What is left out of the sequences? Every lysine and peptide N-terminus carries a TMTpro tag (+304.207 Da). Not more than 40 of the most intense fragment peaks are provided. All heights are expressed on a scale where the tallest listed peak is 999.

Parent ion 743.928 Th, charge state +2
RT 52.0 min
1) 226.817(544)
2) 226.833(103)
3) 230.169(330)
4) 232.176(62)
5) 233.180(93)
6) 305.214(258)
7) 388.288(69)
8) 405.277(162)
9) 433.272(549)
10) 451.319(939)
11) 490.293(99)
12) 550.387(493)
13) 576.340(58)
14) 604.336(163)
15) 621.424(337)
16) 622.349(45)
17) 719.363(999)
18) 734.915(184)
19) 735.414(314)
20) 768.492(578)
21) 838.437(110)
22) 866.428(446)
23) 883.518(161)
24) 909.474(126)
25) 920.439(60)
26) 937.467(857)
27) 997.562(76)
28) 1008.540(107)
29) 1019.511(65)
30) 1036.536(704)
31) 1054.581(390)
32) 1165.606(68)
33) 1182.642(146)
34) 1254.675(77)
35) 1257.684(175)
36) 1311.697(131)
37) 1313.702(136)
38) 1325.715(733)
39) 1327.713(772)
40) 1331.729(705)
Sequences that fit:
1. QGNDFAVK: 0.99
Calculated monoisotopic mass: 1485.8437 Da
Cleavages seen: 7 of 7
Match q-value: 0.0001
Source protein: Putative metal-dependent hydrolase (Bd2896, Q6MJ87)
Residues: 270-277
Peak identities:
  719.36 b4
  451.32 y1
  937.47 b6
  1036.54 b7
  768.49 y4
  433.27 b1
  550.39 y2
  866.43 b5
  1054.58 y7
  621.42 y3
  735.41 parent-NH3^2
  305.21 intact tag
  734.92 parent-H2O^2
  604.34 b3
  405.28 a1
  883.52 y5
  909.47 a6
  838.44 a5
  1008.54 a7
  490.29 b2
  997.56 y6
  1019.51 b7-NH3
  920.44 b6-NH3
  576.34 a3

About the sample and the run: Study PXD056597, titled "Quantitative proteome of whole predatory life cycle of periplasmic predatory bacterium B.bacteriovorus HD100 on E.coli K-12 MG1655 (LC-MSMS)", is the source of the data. Organism(s): Bdellovibrio bacteriovorus HD100. Digestion: trypsin. Instrument used: Orbitrap Fusion Lumos.